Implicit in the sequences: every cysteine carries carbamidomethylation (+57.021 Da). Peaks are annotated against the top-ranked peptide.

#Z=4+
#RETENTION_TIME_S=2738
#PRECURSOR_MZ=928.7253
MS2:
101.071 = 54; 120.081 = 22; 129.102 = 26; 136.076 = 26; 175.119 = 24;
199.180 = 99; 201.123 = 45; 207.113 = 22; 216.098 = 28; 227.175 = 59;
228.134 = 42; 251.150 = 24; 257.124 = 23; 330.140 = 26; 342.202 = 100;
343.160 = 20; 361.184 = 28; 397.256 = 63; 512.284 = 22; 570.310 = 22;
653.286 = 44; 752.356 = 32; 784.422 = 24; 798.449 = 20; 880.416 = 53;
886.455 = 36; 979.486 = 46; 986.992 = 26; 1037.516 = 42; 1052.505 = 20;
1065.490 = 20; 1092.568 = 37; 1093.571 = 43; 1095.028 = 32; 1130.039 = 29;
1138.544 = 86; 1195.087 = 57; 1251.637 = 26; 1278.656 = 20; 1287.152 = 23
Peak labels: 397.256 y3, 512.284 y4, 798.449 y7, 886.455 y15^2+, 986.992 y17^2+, 1037.516 y18^2+, 1095.028 y19^2+, 1138.544 y20^2+, 1195.087 y21^2+, 1251.637 y22^2+, 1287.152 y23^2+, 227.175 b2, 342.202 b3, 784.422 b7, 129.102 y1-H2O, 1130.039 y20-NH3^2+, 199.180 a2, 201.123 internal LS, 216.098 internal SQ, 228.134 internal IN, 251.150 internal HL, 257.124 internal QQ, 330.140 internal NSQ, 343.160 internal DIN, 101.071 Q immonium, 136.076 Y immonium
Putative peptide: ILDINSQVQQALLSDTSNPAYREDIEASKDHLK, 0.90
Modified residues: none
Theoretical neutral mass: 3710.8751 Da
Precursor mass error: -0.8 ppm
Explained intensity: 71%
Species: Homo sapiens
Neutral mass: 3710.872 Da
Stretches of unproven order: I4-Q7, V8-Q10, S17-N18, P19-E26, A27-K29, H31-K33

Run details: The sample comes from Homo sapiens. Conditions of this sample: material: ejaculated spermatozoa. Proteolysis: trypsin. Fragmentation used: HCD.